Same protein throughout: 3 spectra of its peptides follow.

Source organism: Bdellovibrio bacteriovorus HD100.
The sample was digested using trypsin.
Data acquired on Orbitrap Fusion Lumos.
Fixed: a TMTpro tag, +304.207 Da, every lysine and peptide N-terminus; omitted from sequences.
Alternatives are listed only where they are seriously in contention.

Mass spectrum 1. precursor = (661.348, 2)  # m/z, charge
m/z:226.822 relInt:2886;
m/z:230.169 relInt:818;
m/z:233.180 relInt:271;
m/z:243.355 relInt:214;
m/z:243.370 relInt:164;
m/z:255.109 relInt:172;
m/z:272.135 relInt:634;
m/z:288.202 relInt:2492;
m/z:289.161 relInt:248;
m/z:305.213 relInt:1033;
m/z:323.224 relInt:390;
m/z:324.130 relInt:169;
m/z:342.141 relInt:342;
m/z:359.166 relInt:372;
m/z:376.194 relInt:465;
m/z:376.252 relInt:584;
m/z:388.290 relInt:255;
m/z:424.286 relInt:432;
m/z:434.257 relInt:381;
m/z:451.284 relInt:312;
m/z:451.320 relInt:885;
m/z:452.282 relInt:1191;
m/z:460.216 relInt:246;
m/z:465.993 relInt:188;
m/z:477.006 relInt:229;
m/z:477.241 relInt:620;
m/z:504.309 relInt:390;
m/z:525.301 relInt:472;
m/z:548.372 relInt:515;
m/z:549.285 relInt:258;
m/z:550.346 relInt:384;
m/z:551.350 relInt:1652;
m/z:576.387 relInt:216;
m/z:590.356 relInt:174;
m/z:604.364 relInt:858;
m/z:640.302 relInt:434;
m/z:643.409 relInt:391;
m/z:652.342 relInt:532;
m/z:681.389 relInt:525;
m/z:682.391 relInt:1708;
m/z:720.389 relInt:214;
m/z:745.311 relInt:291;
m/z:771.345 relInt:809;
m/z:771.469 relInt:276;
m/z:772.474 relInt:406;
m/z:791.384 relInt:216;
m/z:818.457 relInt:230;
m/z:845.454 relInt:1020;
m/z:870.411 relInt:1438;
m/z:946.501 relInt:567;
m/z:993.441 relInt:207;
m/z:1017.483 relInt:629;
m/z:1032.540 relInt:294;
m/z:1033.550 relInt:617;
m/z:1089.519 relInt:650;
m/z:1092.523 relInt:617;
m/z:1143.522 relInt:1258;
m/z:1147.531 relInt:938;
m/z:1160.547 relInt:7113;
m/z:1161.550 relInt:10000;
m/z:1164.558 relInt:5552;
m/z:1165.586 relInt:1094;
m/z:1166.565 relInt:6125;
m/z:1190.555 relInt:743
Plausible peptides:
1. FVMYTSNR - confident
Peak labels:
- y2-NH3, 272.135
- y2, 289.161
- cleaved tag, 305.213
- y3-NH3, 359.166
- y3, 376.194
- a1, 424.286
- b1, 452.282
- y4-NH3, 460.216
- y4, 477.241
- b2, 551.350
- y5, 640.302
- precursor-H2O(2+), 652.342
- b3, 682.391
- y6, 771.345
- b4, 845.454
- y7, 870.411
- b5, 946.501

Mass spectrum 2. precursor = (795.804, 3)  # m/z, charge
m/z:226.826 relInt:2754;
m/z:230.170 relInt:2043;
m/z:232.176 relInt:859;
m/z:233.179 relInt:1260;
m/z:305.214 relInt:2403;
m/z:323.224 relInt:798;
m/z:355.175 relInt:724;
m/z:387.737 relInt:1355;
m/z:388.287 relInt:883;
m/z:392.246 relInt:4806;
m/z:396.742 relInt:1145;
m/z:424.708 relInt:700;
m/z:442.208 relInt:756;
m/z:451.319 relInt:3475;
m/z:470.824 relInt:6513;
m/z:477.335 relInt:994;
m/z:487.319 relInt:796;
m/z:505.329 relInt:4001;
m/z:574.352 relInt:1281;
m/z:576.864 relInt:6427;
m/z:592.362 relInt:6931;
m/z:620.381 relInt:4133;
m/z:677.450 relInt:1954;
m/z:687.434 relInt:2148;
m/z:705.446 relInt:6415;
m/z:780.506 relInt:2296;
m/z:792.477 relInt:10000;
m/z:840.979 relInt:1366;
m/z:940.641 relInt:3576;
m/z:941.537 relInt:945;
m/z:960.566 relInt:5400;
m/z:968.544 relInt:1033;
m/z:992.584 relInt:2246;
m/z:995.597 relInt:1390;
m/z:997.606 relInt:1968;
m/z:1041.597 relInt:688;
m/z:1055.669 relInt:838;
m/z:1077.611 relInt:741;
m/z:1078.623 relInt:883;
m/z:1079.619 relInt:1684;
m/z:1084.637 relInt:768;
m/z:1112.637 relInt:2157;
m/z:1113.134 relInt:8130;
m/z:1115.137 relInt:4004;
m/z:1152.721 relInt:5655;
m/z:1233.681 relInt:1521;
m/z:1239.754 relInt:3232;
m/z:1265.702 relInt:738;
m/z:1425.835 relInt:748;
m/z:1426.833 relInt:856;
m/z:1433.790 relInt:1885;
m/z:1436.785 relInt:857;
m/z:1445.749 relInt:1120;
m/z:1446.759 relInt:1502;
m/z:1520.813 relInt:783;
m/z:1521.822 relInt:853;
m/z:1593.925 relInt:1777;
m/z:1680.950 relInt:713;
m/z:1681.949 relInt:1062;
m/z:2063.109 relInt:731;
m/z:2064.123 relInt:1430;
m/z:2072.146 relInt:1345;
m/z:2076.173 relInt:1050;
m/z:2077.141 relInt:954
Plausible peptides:
1. SISISPAWSPDGKK - confident
Peak labels:
- cleaved tag, 305.214
- int PAW, 355.175
- b1, 392.246
- int SPAW, 442.208
- y1, 451.319
- y3(2+), 470.824
- a2, 477.335
- b2-H2O, 487.319
- b2, 505.329
- b3-H2O, 574.352
- y5(2+), 576.864
- b3, 592.362
- y6(2+), 620.381
- a4, 677.450
- b4-H2O, 687.434
- b4, 705.446
- b5, 792.477
- y10(2+), 840.979
- y3, 940.641
- b7, 960.566
- y4, 1055.669
- y5, 1152.721
- b9, 1233.681
- y6, 1239.754
- y7, 1425.835
- y7 13C, 1426.833
- b11, 1445.749
- b11 13C, 1446.759
- y9, 1593.925
- y10, 1680.950
- y10 13C, 1681.949

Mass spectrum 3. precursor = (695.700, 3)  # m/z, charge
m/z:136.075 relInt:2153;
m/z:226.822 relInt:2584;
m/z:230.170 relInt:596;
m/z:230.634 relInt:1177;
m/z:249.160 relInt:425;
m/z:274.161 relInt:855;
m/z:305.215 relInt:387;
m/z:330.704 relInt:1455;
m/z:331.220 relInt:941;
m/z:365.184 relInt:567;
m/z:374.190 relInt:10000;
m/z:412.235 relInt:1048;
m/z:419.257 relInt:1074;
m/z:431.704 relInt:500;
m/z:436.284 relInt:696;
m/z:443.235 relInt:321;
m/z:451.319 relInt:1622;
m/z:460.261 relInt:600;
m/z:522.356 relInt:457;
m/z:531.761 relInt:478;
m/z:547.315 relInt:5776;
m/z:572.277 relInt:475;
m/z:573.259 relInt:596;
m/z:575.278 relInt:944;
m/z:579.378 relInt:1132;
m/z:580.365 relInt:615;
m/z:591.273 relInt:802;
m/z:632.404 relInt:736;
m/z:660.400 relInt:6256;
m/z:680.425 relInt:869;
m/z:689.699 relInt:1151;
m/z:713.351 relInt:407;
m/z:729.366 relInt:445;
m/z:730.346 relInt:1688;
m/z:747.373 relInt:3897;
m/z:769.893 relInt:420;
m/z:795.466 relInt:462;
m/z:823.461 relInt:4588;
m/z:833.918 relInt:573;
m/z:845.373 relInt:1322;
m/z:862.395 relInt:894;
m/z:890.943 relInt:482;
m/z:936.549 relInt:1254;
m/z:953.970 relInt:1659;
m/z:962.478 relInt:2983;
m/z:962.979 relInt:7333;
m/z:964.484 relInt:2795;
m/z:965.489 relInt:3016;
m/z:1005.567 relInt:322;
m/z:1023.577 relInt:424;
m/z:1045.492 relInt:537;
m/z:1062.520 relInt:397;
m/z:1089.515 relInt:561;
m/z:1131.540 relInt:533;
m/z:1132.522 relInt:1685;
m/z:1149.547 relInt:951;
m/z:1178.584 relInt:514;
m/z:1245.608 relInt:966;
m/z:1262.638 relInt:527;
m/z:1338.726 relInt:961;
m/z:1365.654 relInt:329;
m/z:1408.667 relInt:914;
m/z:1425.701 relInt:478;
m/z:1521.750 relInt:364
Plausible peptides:
1. NQIYISTVDGTEERR - confident
Peak labels:
- imm(Y), 136.075
- y3(2+), 230.634
- cleaved tag, 305.215
- y2, 331.220
- y6-H2O(2+), 365.184
- y6(2+), 374.190
- b1, 419.257
- y7(2+), 431.704
- y3-NH3, 443.235
- y3, 460.261
- y9(2+), 531.761
- b2, 547.315
- y4-NH3, 572.277
- y10(2+), 575.278
- a3, 632.404
- b3, 660.400
- precursor-H2O(3+), 689.699
- y12(2+), 713.351
- y6-H2O, 729.366
- y6-NH3, 730.346
- y6, 747.373
- y13(2+), 769.893
- a4, 795.466
- b4, 823.461
- y14(2+), 833.918
- y7-NH3, 845.373
- y7, 862.395
- b5, 936.549
- b6-H2O, 1005.567
- b6, 1023.577
- y9-NH3, 1045.492
- y9, 1062.520
- y10-H2O, 1131.540
- y10-NH3, 1132.522
- y10, 1149.547
- y11-NH3, 1245.608
- y11, 1262.638
- b9, 1338.726
- y12-NH3, 1408.667
- y12, 1425.701
- y13-NH3, 1521.750

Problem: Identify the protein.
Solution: Tol-Pal system protein TolB (tolB, Q6MRB2).

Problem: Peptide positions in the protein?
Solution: SISISPAWSPDGKK (216-229), FVMYTSNR (418-425), NQIYISTVDGTEERR (429-443).

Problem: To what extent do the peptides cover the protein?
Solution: 37 of the 461 residues, or 8%.